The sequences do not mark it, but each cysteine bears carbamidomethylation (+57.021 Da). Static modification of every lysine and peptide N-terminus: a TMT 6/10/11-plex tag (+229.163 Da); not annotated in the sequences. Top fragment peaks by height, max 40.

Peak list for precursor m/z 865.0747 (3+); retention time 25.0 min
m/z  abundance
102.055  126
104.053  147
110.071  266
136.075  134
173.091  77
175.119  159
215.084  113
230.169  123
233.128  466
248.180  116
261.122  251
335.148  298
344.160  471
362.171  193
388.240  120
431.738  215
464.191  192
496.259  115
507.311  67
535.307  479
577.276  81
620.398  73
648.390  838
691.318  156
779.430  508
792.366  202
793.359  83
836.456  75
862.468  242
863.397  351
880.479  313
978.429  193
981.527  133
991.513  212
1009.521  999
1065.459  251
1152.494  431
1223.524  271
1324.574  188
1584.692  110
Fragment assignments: Imm-E at 102.055; Imm-M at 104.053; Imm-Y at 136.075; int. TA at 173.091; y1 at 175.119; whole tag at 230.169; int. PY-CO at 233.128; int. PY at 261.122; y2 at 335.148; int. PYT-H2O at 344.160; int. PYT at 362.171; b2 at 388.240; y3 at 464.191; a3 at 507.311; b3 at 535.307; y4 at 577.276; a4 at 620.398; b4 at 648.390; y5 at 691.318; b5 at 779.430; y6 at 792.366; b6-H2O at 862.468; y7 at 863.397; b6 at 880.479; y8 at 978.429; a7 at 981.527; b7-H2O at 991.513; b7 at 1009.521; y9 at 1065.459; y10 at 1152.494; y11 at 1223.524; y12 at 1324.574; y14 at 1584.692
Proposed sequence: SAFLMTEPYTASSDATNIECR (prob. 0.99)
PTMs: only the fixed ones; Theoretical neutral mass: 2592.2039 Da; Share of listed intensity explained: 90%; Bond coverage: 18 of 20; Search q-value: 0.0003; Neutral mass: 2592.202 Da

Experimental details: The sample comes from Qipengyuania flava. Experimental condition: strain: 21-3; genome: CP032228; material: cells; genotype: wild type; medium: 2216E marine broth in artificial seawater. Proteolysis was carried out with trypsin. Acquired on Q Exactive Plus with HCD.